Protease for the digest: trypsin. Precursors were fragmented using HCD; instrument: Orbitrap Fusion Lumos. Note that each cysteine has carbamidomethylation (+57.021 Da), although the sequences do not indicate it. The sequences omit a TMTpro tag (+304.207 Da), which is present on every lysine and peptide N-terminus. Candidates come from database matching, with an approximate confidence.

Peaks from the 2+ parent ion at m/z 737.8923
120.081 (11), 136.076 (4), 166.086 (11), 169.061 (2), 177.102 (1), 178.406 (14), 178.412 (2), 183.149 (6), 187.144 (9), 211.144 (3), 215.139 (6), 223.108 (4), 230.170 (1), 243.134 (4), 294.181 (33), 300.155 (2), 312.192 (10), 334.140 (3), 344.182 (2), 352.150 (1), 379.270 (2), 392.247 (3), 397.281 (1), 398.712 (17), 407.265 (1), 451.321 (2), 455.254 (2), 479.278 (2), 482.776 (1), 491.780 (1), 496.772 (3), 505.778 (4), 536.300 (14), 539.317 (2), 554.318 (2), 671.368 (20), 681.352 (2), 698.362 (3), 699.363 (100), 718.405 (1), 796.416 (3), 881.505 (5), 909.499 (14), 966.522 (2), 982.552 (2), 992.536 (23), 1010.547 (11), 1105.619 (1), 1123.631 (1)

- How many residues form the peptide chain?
  A total of 11 residues.

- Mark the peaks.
  166.086 y_1, 223.108 y_2, 352.150 y_3, 392.247 b_1, 479.278 b_2, 536.300 b_3, 699.363 b_4, 796.416 b_5, 909.499 b_6, 1010.547 b_7, 1123.631 b_8, 334.140 y_3-18, 681.352 b_4-18, 992.536 b_7-18, 1105.619 b_8-18, 671.368 a_4, 881.505 a_6, 982.552 a_7, 183.149 int(PL-28), 187.144 int(LT-28), 211.144 int(PL), 215.139 int(LT), 243.134 int(IE), 294.181 int(PLT-18), 300.155 int(IEG), 312.192 int(PLT), 344.182 int(TIE), 554.318 int(PLTIE), 120.081 F immonium, 136.076 Y immonium

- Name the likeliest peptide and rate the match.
  SSGYPLTIEGF
Est. probability: 99%

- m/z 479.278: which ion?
  The m/z 479.278 peak is b_2, meaning the first 2 residues (SS), charge 1+.

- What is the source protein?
  Heterogeneous nuclear ribonucleoprotein U-like protein 1 (HNRNPUL1, Q9BUJ2), residues 229 to 239.

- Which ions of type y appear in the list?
  y1, y2 and y3.

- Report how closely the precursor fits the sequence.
  Referenced to the computed m/z of 737.8911, the error is +1.7 ppm.